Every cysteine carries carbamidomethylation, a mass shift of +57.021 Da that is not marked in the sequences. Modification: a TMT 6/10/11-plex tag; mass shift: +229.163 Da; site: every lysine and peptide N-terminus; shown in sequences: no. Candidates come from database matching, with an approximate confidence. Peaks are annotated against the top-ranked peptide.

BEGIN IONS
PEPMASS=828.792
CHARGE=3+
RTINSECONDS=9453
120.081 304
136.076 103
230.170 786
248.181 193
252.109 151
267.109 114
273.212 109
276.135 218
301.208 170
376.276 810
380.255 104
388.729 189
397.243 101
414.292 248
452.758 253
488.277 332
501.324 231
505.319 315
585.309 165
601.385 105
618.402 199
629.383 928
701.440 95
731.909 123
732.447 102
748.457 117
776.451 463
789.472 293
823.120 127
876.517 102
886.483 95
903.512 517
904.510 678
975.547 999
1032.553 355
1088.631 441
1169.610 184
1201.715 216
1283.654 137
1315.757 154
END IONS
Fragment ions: 975.547 b7 | 629.383 b4 | 376.276 y1 | 230.170 cleaved tag | 904.510 b6 | 903.512 y6 | 776.451 b5 | 1088.631 b8 | 1032.553 y7 | 505.319 y2 | 120.081 Imm-F | 789.472 y5 | 414.292 b2 | 501.324 b3 | 276.135 int. QF | 1201.715 b9 | 618.402 y3 | 1169.610 y8 | 301.208 b1 | 585.309 y8^2 | 1315.757 b10 | 252.109 int. NH | 1283.654 y9 | 823.120 precursor-NH3^3 | 748.457 a5 | 267.109 int. HE | 273.212 a1 | 601.385 a4 | 876.517 a6 | 732.447 y4
Call: ALSQFQAILNHENGNLEK
Chance of being right: 0.99
Modifications: only the fixed ones
Formula: C104[13C]8H180N28[15N]2O33
Theoretical neutral mass: 2483.3538 Da
Share of listed intensity explained: 86%
Protein: TRPM8 channel-associated factor 2 (TCAF2, A6NFQ2)
Position in protein: 417-434
Neutral mass: 2483.354 Da
Stretches of unproven order: none

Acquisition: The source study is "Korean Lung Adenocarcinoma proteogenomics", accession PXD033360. Derived from Homo sapiens. Sample conditions: material: lung tissue; clinical group: never-smoker lung adenocarcinoma without EGFR or ALK alteration; extract: tryptic peptides, high-pH reversed-phase fraction, global proteome; fraction: 11. The digest was prepared with trypsin. How were the spectra acquired? On Q Exactive, using HCD.